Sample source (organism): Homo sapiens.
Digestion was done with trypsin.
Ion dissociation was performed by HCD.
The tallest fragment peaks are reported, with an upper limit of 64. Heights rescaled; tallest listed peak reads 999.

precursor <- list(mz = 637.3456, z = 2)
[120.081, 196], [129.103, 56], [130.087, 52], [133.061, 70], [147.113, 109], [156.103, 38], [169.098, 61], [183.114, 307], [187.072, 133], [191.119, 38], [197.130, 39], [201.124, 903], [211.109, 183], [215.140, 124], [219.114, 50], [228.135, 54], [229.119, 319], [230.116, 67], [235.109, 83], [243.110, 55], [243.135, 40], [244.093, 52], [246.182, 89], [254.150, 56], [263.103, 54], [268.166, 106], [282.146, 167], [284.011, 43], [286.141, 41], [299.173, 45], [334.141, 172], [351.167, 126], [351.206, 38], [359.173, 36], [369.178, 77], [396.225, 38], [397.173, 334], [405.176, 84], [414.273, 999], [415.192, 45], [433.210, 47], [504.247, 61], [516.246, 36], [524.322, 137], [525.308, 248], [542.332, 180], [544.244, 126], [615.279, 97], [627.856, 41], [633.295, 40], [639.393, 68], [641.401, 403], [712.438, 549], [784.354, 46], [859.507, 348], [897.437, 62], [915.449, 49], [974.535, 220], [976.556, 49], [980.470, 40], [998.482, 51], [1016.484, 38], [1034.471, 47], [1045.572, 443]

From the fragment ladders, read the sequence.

The uncharged mass of the precursor at m/z 637.3456 (2+) is 1272.677 Da.

y ions, from the C-terminus, starting at water plus a proton (19.018):
y1 147.113: +128.095 = K
y2 246.182: +99.069 = V
y4 414.273: +168.091 = a mass that would fit A + P
y5 542.332: +128.059 = Q
y6 641.401: +99.069 = V
y7 712.438: +71.037 = A
y8 859.507: +147.069 = F
y9 974.535: +115.028 = D
y10 1045.572: +71.037 = A
Taking the last y ion from MH+ leaves 228.11 = a mass that would fit D + L/I, or E + V, or M + P

Take a proton (1.007) as the start and read the b series from the N-terminus:
b2 229.119: +228.112 = a mass that would fit D + L/I, or E + V, or M + P
b? 633.295: +404.176 = residues left unassigned

From these steps alone: (228.112 Da)ADFAVQ(168.091 Da)VK.

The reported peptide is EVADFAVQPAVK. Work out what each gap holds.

- EV: calculated 228.111, observed 228.112
- PA: calculated 168.090, observed 168.091
The peptide's calculated mass is 1272.671 Da.

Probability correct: 99%
Peak labels:
120.081,imm. F
129.103,y1-H2O
130.087,y1-NH3
147.113,y1
169.098,int PA
187.072,int AD
191.119,int FA-CO
201.124,a2
211.109,b2-H2O
219.114,int FA
228.135,int VQ
229.119,b2
235.109,int DF-CO
246.182,y2
263.103,int DF
268.166,int PAV
282.146,b3-H2O
286.141,int VAD
299.173,int AVQ
334.141,int ADF
396.225,int AVQP
397.173,b4-H2O
405.176,int ADFA
414.273,y4
433.210,int VADF
525.308,y5-NH3
542.332,y5
544.244,b5-H2O
615.279,b6-H2O
633.295,b6
641.401,y6
712.438,y7
859.507,y8
974.535,y9
1045.572,y10